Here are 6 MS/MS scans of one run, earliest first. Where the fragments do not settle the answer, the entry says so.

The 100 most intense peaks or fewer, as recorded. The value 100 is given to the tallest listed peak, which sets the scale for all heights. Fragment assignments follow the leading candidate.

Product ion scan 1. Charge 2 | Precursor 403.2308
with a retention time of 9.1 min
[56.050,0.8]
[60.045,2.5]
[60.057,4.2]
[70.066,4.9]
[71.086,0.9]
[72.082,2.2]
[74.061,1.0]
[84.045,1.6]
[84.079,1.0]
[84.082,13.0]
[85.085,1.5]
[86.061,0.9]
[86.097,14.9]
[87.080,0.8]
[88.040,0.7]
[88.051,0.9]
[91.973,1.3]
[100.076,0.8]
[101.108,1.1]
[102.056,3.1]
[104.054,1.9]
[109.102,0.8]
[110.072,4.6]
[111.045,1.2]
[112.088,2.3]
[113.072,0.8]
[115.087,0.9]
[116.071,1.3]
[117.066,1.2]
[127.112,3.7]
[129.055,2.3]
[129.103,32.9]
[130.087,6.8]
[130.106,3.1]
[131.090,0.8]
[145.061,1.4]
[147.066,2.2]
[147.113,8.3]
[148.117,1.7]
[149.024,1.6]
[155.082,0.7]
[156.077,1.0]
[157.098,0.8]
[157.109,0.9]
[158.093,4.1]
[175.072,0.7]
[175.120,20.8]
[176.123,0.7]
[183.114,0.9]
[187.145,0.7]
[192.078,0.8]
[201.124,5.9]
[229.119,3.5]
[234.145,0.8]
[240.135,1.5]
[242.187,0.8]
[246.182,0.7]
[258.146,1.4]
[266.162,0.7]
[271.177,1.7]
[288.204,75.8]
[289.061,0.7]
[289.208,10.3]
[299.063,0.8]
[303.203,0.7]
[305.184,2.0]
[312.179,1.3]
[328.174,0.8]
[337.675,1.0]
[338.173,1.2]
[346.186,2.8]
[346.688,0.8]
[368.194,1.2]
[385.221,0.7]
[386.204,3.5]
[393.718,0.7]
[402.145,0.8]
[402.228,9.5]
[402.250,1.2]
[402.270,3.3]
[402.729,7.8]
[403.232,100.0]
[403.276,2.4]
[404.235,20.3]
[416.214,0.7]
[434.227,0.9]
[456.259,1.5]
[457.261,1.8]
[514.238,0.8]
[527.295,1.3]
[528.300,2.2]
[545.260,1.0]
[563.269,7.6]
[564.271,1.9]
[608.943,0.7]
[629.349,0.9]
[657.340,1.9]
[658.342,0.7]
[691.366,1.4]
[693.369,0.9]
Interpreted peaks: 147.113 -> y1; 234.145 -> y2; 305.184 -> y3; 434.227 -> y4; 563.269 -> y5; 691.366 -> y6; 346.186 -> y6^2; 242.187 -> b2; 129.103 -> y1-H2O; 130.087 -> y1-NH3; 416.214 -> y4-H2O; 545.260 -> y5-H2O; 337.675 -> y6-NH3^2; 402.729 -> precursor^2; 60.045 -> S immonium; 84.045 -> E-H2O immonium; 84.082 -> K-NH3 immonium; 86.097 -> L/I immonium; 101.108 -> K immonium; 102.056 -> E immonium; 85.085 -> K-NH3 immonium iso1; 130.106 -> y1-H2O iso1; 131.090 -> y1-NH3 iso1; 148.117 -> y1 iso1; 338.173 -> y6-NH3^2 iso1; 346.688 -> y6^2 iso1; 403.232 -> precursor^2 iso1; 564.271 -> y5 iso1
Match: LKEEASK with an M+1 precursor
Match probability: 0.95
Chemical formula: C34H61N9O13; Explained intensity: 48%; Cleavages seen: 6 of 6; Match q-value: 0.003; Order not shown by the fragments: none

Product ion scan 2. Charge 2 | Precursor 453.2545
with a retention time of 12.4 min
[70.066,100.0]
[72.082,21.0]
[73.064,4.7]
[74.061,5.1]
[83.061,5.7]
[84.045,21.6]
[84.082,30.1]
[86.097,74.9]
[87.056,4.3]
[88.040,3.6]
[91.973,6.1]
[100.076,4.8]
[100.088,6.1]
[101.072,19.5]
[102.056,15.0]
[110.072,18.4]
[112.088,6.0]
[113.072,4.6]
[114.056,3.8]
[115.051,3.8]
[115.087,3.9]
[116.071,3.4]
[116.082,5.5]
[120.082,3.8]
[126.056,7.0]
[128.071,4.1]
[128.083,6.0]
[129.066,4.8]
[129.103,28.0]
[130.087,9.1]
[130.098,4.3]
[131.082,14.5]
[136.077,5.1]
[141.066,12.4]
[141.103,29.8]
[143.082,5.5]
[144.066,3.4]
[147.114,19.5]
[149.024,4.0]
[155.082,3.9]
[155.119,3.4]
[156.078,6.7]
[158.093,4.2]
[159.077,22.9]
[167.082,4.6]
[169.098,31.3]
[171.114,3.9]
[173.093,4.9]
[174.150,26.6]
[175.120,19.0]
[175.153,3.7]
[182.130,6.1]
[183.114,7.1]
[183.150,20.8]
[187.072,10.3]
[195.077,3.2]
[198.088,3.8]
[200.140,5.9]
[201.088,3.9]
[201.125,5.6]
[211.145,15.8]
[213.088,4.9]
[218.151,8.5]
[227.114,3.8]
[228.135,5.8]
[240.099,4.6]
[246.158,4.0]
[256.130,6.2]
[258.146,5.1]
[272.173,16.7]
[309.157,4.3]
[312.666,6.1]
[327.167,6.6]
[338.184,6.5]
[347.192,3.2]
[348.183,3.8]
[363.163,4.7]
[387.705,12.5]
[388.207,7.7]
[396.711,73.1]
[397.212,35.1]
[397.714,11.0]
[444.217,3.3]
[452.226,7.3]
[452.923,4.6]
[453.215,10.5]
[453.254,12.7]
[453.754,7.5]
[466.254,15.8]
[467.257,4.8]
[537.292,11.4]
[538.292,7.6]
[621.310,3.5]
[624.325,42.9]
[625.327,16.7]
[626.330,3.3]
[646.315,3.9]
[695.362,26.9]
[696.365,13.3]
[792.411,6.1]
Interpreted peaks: 175.120 -> y1; 272.173 -> y2; 466.254 -> y4; 537.292 -> y5; 624.325 -> y6; 312.666 -> y6^2; 695.362 -> y7; 348.183 -> y7^2; 792.411 -> y8; 396.711 -> y8^2; 211.145 -> b2; 158.093 -> y1-NH3; 387.705 -> y8-H2O^2; 183.150 -> a2; 453.254 -> precursor^2; 101.072 -> int(AG-CO); 129.066 -> int(AG); 131.082 -> int(AS-CO); 141.066 -> int(AS-H2O); 141.103 -> int(PA-CO); 159.077 -> int(AS); 169.098 -> int(PA); 256.130 -> int(PAS); 327.167 -> int(PASA); 70.066 -> P immonium; 86.097 -> L/I immonium; 110.072 -> H immonium; 112.088 -> R-NH3 immonium; 388.207 -> y8-H2O^2 iso1; 397.212 -> y8^2 iso1; 397.714 -> y8^2 iso2; 453.754 -> precursor^2 iso1; 467.257 -> y4 iso1; 538.292 -> y5 iso1; 625.327 -> y6 iso1; 626.330 -> y6 iso2; 696.365 -> y7 iso1
Match: LPASAGHPR
Match probability: 0.99
Chemical formula: C39H64N14O11; Error: +7.2 ppm; Explained intensity: 63%; Cleavages seen: 7 of 8; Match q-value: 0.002; Protein match: UV-stimulated scaffold protein A (UVSSA, Q2YD98); Position in protein: 257-265; Order not shown by the fragments: G6-H7

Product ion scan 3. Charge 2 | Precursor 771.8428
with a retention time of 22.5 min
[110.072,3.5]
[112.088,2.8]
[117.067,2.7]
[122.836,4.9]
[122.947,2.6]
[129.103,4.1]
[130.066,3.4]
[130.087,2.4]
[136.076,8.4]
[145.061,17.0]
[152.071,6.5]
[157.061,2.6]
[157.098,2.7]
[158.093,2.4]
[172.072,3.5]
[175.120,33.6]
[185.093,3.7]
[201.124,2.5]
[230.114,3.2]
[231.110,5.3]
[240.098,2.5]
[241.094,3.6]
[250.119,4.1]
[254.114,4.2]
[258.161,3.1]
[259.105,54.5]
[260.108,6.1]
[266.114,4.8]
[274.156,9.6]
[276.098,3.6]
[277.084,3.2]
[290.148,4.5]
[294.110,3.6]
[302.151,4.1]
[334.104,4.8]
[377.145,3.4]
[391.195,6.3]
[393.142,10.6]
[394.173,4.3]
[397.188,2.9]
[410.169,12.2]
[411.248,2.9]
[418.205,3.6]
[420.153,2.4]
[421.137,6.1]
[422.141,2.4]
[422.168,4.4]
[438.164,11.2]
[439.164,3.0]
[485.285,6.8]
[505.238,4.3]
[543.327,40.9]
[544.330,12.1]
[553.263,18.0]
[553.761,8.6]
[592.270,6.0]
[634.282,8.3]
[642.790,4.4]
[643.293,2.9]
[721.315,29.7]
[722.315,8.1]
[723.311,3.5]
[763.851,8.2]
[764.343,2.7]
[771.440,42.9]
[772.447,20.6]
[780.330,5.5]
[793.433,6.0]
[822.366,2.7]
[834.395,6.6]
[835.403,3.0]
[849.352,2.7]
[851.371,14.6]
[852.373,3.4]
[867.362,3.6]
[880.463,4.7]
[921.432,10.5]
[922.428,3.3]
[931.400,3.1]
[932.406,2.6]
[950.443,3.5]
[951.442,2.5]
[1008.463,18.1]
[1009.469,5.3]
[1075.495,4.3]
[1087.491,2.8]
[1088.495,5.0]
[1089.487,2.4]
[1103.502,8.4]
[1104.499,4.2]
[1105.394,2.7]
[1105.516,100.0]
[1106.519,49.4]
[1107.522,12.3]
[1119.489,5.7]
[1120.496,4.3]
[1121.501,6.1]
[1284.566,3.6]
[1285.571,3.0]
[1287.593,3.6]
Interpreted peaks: -
Match: unknown

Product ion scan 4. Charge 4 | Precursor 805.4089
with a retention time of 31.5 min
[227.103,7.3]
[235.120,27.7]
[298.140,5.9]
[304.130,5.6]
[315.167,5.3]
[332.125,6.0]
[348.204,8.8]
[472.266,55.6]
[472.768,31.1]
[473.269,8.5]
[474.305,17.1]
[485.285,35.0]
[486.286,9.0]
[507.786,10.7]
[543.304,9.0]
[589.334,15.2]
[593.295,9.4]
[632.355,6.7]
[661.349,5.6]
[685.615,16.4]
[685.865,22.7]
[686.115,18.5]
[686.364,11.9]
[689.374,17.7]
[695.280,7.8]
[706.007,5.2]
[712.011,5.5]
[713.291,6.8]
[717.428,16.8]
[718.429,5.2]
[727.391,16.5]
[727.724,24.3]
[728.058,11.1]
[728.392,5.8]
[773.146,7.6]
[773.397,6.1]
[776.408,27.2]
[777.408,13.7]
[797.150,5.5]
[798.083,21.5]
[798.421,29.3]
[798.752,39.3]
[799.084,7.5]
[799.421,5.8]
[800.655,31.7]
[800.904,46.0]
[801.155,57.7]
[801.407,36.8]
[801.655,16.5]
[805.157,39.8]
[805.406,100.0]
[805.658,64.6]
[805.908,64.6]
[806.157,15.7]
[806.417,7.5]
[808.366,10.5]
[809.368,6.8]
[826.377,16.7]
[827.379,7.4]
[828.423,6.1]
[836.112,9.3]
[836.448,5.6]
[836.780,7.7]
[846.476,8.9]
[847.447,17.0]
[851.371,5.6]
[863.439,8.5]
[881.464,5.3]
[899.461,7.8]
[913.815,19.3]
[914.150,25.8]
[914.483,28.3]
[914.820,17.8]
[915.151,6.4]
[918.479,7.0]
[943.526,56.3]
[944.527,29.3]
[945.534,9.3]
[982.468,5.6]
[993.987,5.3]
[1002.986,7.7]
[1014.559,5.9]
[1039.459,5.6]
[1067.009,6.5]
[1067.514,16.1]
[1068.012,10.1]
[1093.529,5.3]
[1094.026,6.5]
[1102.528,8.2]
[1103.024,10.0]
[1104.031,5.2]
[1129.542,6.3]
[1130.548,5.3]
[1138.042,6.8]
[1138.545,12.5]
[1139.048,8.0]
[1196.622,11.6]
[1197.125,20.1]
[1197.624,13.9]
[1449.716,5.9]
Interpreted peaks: 474.305 -> y4; 589.334 -> y5; 717.428 -> y6; 846.476 -> y7; 943.526 -> y8; 472.266 -> y8^2; 1014.559 -> y9; 507.786 -> y9^2; 543.304 -> y10^2; 727.391 -> y19^3; 1196.622 -> y21^2; 798.083 -> y21^3; 881.464 -> y23^3; 913.815 -> y24^3; 713.291 -> b6; 826.377 -> b7; 1067.009 -> b18^2; 1102.528 -> b19^2; 1138.042 -> b20^2; 332.125 -> b3-H2O; 695.280 -> b6-H2O; 808.366 -> b7-H2O; 1093.529 -> b19-H2O^2; 1129.542 -> b20-NH3^2; 800.655 -> precursor-H2O^4; 800.904 -> precursor-NH3^4; 805.157 -> precursor^4; 227.103 -> int(EP); 235.120 -> int(PH); 298.140 -> int(APE); 348.204 -> int(PHI); 472.768 -> y8^2 iso1; 473.269 -> y8^2 iso2; 718.429 -> y6 iso1; 727.724 -> y19^3 iso1; 728.058 -> y19^3 iso2; 728.392 -> y19^3 iso3; 798.421 -> y21^3 iso1; 798.752 -> y21^3 iso2; 799.084 -> y21^3 iso3; 801.155 -> precursor-NH3^4 iso1; 801.407 -> precursor-NH3^4 iso2; 801.655 -> precursor-NH3^4 iso3; 805.406 -> precursor^4 iso1; 805.658 -> precursor^4 iso2; 805.908 -> precursor^4 iso3; 809.368 -> b7-H2O iso1; 827.379 -> b7 iso1; 914.150 -> y24^3 iso1; 914.483 -> y24^3 iso2; 914.820 -> y24^3 iso3; 944.527 -> y8 iso1; 945.534 -> y8 iso2; 1067.514 -> b18^2 iso1; 1068.012 -> b18^2 iso2; 1094.026 -> b19-H2O^2 iso1; 1103.024 -> b19^2 iso1; 1138.545 -> b20^2 iso1; 1139.048 -> b20^2 iso2; 1197.125 -> y21^2 iso1; 1197.624 -> y21^2 iso2
Match: EGYEPHIPDHLRPEYGLEAAPEKDTVVR with an M+1 precursor
Match probability: 0.99
Chemical formula: C143H217N39O46; Explained intensity: 76%; Cleavages seen: 12 of 27; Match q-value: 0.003; Protein match: UV-stimulated scaffold protein A (UVSSA, Q2YD98); Position in protein: 415-442; Order not shown by the fragments: E1-E4, P8-D9, H10-E18, T25-R28

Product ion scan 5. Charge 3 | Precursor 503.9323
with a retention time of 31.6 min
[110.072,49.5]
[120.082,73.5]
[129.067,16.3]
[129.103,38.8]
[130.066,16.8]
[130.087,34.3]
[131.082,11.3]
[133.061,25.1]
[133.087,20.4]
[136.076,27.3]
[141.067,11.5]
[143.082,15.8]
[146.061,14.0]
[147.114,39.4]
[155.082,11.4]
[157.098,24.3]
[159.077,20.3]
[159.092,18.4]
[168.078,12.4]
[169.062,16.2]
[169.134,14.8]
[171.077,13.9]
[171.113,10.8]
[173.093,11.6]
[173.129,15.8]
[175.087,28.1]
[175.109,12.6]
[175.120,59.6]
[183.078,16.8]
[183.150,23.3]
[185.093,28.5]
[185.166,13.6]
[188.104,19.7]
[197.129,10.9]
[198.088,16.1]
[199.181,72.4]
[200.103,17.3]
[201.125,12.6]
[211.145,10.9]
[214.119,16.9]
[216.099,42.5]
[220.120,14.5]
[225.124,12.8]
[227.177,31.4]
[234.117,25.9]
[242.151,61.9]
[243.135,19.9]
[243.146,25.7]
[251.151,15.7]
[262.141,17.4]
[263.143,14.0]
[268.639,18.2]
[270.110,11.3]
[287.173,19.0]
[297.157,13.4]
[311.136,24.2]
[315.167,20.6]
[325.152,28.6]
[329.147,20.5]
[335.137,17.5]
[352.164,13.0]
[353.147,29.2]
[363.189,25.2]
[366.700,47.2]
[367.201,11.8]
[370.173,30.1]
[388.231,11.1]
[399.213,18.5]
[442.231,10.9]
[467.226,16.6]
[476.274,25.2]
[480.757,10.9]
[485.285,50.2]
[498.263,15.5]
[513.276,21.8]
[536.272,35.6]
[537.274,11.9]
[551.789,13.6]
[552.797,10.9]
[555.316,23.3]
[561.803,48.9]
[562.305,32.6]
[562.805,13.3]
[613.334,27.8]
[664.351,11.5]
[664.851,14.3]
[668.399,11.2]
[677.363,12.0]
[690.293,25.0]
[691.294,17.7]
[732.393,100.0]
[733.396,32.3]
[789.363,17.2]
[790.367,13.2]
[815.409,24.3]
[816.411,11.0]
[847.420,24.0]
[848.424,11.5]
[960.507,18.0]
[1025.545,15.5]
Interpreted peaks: 147.114 -> y1; 262.141 -> y2; 363.189 -> y3; 476.274 -> y4; 613.334 -> y5; 815.409 -> y6; 1025.545 -> y8; 513.276 -> y8^2; 561.803 -> y9^2; 129.103 -> y1-H2O; 130.087 -> y1-NH3; 173.093 -> y3-H2O^2; 168.078 -> b2-H2O; 169.062 -> b2-NH3; 270.110 -> b3-NH3; 370.173 -> b4-H2O; 467.226 -> b5-H2O; 677.363 -> b7-H2O; 110.072 -> H immonium; 159.092 -> W immonium; 562.305 -> y9^2 iso1; 562.805 -> y9^2 iso2; 816.411 -> y6 iso1
Match: QGTTPPIW[Oxidation]HLTDK
Match probability: 0.70

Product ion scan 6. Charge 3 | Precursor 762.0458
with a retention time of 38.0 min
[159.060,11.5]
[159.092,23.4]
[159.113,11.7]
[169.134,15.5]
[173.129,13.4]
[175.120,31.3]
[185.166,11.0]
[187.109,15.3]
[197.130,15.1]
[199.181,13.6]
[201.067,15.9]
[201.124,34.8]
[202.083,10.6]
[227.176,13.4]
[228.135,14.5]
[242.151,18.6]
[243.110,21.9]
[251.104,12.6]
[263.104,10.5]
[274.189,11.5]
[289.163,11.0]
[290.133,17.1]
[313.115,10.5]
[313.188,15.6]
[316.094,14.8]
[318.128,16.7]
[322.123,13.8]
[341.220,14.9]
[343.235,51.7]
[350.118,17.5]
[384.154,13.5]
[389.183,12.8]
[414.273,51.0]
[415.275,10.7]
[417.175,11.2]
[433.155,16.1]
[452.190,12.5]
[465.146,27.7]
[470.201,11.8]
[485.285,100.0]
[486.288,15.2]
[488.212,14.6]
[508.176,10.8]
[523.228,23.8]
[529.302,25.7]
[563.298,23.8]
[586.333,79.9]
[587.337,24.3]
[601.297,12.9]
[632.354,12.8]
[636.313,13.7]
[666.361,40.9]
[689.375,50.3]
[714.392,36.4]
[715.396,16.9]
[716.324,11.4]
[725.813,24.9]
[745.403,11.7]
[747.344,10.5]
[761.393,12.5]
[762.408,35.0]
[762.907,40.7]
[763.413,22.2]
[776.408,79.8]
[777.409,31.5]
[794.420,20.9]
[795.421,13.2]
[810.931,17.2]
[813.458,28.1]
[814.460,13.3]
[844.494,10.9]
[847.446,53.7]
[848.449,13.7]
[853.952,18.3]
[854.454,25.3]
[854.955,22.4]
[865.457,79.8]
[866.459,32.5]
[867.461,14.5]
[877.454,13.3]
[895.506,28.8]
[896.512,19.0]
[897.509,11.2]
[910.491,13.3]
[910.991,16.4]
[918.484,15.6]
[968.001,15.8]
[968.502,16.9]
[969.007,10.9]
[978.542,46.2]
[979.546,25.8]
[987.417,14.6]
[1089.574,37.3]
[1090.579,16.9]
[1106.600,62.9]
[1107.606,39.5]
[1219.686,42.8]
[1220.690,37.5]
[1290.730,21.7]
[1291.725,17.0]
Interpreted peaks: 343.235 -> y3; 414.273 -> y4; 529.302 -> y5; 666.361 -> y6; 794.420 -> y7; 865.457 -> y8; 978.542 -> y9; 1106.600 -> y10; 1219.686 -> y11; 1290.730 -> y12; 853.952 -> y16^2; 910.491 -> y17^2; 968.001 -> y18^2; 350.118 -> b2; 465.146 -> b3; 776.408 -> y7-H2O; 847.446 -> y8-H2O; 1089.574 -> y10-NH3; 322.123 -> a2; 313.188 -> int(QAI); 417.175 -> int(SSNQ); 452.190 -> int(AQHD); 159.092 -> W immonium; 415.275 -> y4 iso1; 777.409 -> y7-H2O iso1; 795.421 -> y7 iso1; 848.449 -> y8-H2O iso1; 854.454 -> y16^2 iso1; 854.955 -> y16^2 iso2; 866.459 -> y8 iso1; 867.461 -> y8 iso2; 910.991 -> y17^2 iso1; 968.502 -> y18^2 iso1; 969.007 -> y18^2 iso2; 979.546 -> y9 iso1; 1090.579 -> y10-NH3 iso1; 1107.606 -> y10 iso1; 1220.690 -> y11 iso1; 1291.725 -> y12 iso1
Match: M[Oxidation]W[Oxidation]DLSSNQAIQIAQHDAPVK
Match probability: 0.90
Chemical formula: C98H154N28O33S; Error: +8.8 ppm; Explained intensity: 48%; Cleavages seen: 13 of 19; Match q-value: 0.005; Protein match: mRNA export factor RAE1 (RAE1, P78406); Position in protein: 112-131; Order not shown by the fragments: M1-W2, S5-Q8, P18-K20

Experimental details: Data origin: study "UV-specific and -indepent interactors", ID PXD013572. The sample derives from Homo sapiens. The sample: strain: U2OS Flp-In/T-REx; material: cells, chromatin-enriched fraction; treatment: UV-C irradiation; dose: 20 J/m2; time: 1 h after UV; medium: DMEM with 10% fetal bovine serum. Proteins were digested with trypsin. Data were collected with HCD fragmentation on Q Exactive.